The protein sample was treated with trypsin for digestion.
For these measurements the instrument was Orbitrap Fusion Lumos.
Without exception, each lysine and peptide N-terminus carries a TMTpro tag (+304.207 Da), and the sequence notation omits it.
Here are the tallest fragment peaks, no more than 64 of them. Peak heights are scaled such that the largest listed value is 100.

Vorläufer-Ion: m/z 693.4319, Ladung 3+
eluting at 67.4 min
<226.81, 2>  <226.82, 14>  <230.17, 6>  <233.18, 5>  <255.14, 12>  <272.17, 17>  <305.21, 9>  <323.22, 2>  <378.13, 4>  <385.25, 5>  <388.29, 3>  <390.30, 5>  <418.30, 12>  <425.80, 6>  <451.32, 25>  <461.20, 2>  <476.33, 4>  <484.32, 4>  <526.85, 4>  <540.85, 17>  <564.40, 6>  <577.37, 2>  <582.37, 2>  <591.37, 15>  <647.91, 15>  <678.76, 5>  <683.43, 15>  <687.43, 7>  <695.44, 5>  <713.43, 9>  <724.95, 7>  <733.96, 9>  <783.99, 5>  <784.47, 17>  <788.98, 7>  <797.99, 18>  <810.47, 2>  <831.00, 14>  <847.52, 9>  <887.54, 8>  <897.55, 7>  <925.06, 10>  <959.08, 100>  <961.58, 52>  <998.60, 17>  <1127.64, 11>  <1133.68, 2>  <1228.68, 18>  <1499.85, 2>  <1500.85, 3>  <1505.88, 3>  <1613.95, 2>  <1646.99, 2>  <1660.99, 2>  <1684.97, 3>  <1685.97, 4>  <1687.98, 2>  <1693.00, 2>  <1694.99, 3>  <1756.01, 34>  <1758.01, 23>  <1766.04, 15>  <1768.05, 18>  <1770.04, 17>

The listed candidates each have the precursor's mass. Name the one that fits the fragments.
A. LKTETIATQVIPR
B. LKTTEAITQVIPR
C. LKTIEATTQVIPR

Option A, LKTETIATQVIPR. Per candidate, the matched b and y ions number 21 for A, 18 for B and 15 for C.

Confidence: 99%
Ions assigned: y(11) (1228.68) | b(9)++ (797.99) | y(2) (272.17) | b(4)++ (540.85) | y(9) (998.60) | y(7) (784.47) | b(7)++ (683.43) | b(6)++ (647.91) | b(5)++ (591.37) | y(12)++ (831.00) | b(1) (418.30) | y(2)-NH3 (255.14) | y(10) (1127.64) | b(8)++ (733.96) | y(6) (713.43) | cleaved tag (305.21) | b(10)++ (847.52) | y(8) (897.55) | p-H2O+++ (687.43) | b(8)-H2O++ (724.95) | b(9)-H2O++ (788.98) | b(2)++ (425.80) | a(1) (390.30) | y(3) (385.25) | y(4) (484.32) | b(3)++ (476.33) | b(5)-H2O++ (582.37) | y(12) (1660.99)